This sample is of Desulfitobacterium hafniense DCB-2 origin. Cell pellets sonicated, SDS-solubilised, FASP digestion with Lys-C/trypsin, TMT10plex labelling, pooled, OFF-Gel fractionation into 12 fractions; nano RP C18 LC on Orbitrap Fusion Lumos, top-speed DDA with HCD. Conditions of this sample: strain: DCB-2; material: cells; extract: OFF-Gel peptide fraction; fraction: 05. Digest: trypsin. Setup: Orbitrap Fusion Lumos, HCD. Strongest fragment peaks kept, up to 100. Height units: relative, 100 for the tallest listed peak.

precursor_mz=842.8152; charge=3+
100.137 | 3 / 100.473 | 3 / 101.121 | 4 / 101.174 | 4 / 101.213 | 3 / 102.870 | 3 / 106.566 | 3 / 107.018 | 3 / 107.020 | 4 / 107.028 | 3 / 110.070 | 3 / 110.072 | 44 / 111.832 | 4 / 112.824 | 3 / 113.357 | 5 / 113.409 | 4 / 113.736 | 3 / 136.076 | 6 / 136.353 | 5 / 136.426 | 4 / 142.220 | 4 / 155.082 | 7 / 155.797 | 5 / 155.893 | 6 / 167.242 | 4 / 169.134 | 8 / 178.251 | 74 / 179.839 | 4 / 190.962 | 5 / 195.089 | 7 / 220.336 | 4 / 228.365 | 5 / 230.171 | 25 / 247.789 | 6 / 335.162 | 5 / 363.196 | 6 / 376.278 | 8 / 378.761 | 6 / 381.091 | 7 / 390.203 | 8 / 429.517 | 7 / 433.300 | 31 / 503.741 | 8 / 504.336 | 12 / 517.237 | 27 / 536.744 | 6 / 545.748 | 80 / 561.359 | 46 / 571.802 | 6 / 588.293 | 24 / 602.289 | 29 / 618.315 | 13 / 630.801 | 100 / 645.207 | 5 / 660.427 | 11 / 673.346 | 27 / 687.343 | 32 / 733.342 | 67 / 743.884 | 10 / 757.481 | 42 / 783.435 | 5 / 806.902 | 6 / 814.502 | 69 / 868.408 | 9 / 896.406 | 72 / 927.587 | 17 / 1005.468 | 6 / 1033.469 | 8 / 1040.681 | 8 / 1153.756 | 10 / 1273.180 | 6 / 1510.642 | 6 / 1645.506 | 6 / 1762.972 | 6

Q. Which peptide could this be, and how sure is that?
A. {"[TMT6plex]-C[Carbamidomethyl]LDDYHGLGLILIGPVGAGK[TMT6plex]": "very strong"}

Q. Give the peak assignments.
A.
- b9++, 630.801
- b7++, 545.748
- b5, 896.406
- y7, 814.502
- b4, 733.342
- y4, 561.359
- Imm-H, 110.072
- y6, 757.481
- b10++, 687.343
- y2, 433.300
- b8++, 602.289
- b6++, 517.237
- tag ion, 230.171
- y8, 927.587
- b3, 618.315
- y3, 504.336
- y5, 660.427
- b11++, 743.884
- y10, 1153.756
- a5, 868.408
- y1, 376.278
- b1, 390.203
- b6, 1033.469
- y9, 1040.681
- int. HG, 195.089
- int. GP, 155.082
- b7-H2O++, 536.744
- Imm-Y, 136.076
- a6, 1005.468

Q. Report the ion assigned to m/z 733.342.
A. That's b4 at m/z 733.342, in other words the first 4 residues (CLDD), charge 1+.